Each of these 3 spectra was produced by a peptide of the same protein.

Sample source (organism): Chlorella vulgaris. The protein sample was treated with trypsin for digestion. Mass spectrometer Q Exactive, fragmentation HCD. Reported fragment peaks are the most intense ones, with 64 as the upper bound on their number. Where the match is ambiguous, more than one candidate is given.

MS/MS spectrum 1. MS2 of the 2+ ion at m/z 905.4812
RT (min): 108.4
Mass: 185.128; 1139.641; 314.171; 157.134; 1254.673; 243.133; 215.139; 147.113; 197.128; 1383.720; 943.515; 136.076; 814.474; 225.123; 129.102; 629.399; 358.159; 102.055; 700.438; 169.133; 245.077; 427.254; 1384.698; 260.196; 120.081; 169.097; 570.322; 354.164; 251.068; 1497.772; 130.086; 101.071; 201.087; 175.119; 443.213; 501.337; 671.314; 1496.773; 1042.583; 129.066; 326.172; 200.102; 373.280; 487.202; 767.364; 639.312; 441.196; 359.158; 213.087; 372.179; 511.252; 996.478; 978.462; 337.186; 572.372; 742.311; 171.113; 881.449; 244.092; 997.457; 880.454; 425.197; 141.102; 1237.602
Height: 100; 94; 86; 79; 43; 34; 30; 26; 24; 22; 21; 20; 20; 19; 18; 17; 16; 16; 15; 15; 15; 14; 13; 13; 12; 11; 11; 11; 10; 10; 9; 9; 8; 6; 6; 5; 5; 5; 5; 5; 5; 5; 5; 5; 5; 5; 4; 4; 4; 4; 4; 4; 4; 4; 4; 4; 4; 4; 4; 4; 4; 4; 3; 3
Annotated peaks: 147.113 -> y1 | 260.196 -> y2 | 373.280 -> y3 | 501.337 -> y4 | 572.372 -> y5 | 629.399 -> y6 | 700.438 -> y7 | 814.474 -> y8 | 943.515 -> y9 | 1042.583 -> y10 | 1139.641 -> y11 | 570.322 -> y11^2+ | 1254.673 -> y12 | 1383.720 -> y13 | 1496.773 -> y14 | 185.128 -> b2 | 314.171 -> b3 | 427.254 -> b4 | 671.314 -> b6 | 996.478 -> b9 | 129.102 -> y1-H2O | 130.086 -> y1-NH3 | 978.462 -> b9-H2O | 157.134 -> a2 | 129.066 -> int(AG) | 169.133 -> int(PV-CO) | 197.128 -> int(PV) | 200.102 -> int(AQ) | 213.087 -> int(DP) | 215.139 -> int(IE-CO) | 225.123 -> int(IE-H2O) | 243.133 -> int(IE) | 244.092 -> int(EN) | 245.077 -> int(ED) | 326.172 -> int(PVE) | 358.159 -> int(LED) | 441.196 -> int(EDPV) | 487.202 -> int(ELED) | 511.252 -> int(PVENA) | 101.071 -> Imm-Q | 102.055 -> Imm-E
Shortlist:
1) AIELEDPVENAGAQLIK 99%

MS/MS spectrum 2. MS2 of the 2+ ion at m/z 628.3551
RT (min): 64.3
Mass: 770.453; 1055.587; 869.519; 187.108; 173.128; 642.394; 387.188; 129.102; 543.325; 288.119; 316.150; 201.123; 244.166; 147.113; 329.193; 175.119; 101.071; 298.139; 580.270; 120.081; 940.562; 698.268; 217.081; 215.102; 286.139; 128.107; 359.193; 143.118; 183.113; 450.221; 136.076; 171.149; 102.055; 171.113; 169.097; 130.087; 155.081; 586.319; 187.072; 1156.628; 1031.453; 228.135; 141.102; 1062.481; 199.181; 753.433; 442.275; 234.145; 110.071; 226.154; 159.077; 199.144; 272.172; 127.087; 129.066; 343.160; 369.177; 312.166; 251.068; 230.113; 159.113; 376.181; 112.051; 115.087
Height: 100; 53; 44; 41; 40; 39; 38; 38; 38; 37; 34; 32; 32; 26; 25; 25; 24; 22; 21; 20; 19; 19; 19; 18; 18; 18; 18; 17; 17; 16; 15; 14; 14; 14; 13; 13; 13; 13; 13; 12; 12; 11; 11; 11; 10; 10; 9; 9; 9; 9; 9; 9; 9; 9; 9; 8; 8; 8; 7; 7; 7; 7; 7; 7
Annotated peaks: 175.119 -> y1 | 272.172 -> y2 | 329.193 -> y3 | 442.275 -> y4 | 543.325 -> y5 | 642.394 -> y6 | 770.453 -> y7 | 869.519 -> y8 | 940.562 -> y9 | 1055.587 -> y10 | 1156.628 -> y11 | 201.123 -> b2 | 316.150 -> b3 | 387.188 -> b4 | 312.166 -> y3-NH3 | 753.433 -> y7-NH3 | 183.113 -> b2-H2O | 298.139 -> b3-H2O | 369.177 -> b4-H2O | 173.128 -> a2 | 359.193 -> a4 | 127.087 -> int(GP-CO) | 143.118 -> int(AV-CO) | 155.081 -> int(GP) | 159.077 -> int(DA-CO) | 171.113 -> int(AV) | 187.072 -> int(DA) | 217.081 -> int(TD) | 228.135 -> int(VQ) | 286.139 -> int(DAV) | 288.119 -> int(TDA) | 101.071 -> Imm-Q
Shortlist:
1) VTDAVQVTLGPR 99%

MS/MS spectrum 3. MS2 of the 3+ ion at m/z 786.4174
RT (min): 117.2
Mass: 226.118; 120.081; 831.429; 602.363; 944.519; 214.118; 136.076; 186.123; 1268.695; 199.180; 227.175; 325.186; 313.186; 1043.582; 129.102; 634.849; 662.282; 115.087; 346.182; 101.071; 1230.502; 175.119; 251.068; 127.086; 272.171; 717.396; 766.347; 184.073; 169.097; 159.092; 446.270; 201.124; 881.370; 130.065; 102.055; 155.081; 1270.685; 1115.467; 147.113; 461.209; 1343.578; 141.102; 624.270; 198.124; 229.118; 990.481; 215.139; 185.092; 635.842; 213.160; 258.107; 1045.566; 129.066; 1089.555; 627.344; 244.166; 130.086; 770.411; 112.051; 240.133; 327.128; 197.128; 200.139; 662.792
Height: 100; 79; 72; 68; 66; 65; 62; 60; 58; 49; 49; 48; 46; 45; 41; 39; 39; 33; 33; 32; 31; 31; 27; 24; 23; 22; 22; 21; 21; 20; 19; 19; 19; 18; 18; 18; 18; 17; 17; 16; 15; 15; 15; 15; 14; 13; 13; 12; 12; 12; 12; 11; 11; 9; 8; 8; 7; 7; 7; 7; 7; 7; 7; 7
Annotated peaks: 175.119 -> y1 | 446.270 -> y4 | 602.363 -> y6 | 717.396 -> y7 | 831.429 -> y8 | 944.519 -> y9 | 1043.582 -> y10 | 1268.695 -> y12 | 634.849 -> y12^2+ | 214.118 -> b2 | 313.186 -> b3 | 770.411 -> b7 | 990.481 -> b9 | 1089.555 -> b10 | 186.123 -> a2 | 325.186 -> int(VPQ) | 101.071 -> Imm-Q | 102.055 -> Imm-E | 136.076 -> Imm-Y
Shortlist:
1) NVVLEQSYGVPQVINDGVSIAR 99%

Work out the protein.
Uncharacterized protein (D9Q98_004118, A0A9D4TRC5).

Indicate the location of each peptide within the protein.
VTDAVQVTLGPR (53-64), NVVLEQSYGVPQVINDGVSIAR (67-88), AIELEDPVENAGAQLIK (89-105).

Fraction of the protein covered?
covered=51; length=578 residues; coverage=9%